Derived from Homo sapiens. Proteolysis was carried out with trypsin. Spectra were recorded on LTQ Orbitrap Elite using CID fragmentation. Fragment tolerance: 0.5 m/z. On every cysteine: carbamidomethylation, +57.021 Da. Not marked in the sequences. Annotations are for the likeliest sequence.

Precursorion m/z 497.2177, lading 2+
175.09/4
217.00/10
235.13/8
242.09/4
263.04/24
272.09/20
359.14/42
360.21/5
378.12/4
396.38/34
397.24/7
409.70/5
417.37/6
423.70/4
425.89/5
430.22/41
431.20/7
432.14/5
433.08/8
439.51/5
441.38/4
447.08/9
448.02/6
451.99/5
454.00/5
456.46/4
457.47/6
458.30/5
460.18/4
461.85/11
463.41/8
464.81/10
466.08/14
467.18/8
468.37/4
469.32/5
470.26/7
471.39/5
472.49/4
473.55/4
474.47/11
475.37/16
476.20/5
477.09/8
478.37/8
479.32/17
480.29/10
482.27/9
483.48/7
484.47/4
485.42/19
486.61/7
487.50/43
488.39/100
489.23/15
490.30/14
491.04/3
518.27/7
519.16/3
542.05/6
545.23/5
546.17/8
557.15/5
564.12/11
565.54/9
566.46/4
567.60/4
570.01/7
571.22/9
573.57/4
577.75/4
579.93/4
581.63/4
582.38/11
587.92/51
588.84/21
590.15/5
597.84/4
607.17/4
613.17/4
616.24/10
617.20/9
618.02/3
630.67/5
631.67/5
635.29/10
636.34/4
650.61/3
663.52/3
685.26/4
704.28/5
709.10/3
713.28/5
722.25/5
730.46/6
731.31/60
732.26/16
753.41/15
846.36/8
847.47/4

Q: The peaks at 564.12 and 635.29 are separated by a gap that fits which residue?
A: The gap is 71.17, which matches alanine (A), residue mass 71.04.

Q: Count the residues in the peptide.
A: 9 residues in total.

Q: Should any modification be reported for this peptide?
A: Yes, this peptide carries formylation on S3.

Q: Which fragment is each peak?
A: y1 = 175.09 | y2 = 272.09 | y3 = 359.14 | y4 = 430.22 | y6 = 616.24 | y7 = 731.31 | y8 = 846.36 | b2 = 263.04 | b3 = 378.12 | b5 = 564.12 | b6 = 635.29 | b7 = 722.25 | y7-H2O = 713.28 | b5-H2O = 546.17 | b7-H2O = 704.28 | a2 = 235.13 | precursor-H2O^2 = 488.39 | y4 M+1 = 431.20 | b6 M+1 = 636.34 | y7 M+1 = 732.26 | y8 M+1 = 847.47

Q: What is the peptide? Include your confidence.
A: FDS[Formyl]DAASPR
Reliability: fairly confident, 90%
Also possible: none

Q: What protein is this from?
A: HLA class I histocompatibility antigen, B alpha chain (HLA-B, P01889), residues 60 to 68 (not unique: other genes encoding it, 1).

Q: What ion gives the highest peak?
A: The ion at m/z 488.39 is precursor-H2O^2, corresponding to the whole peptide after loss of water.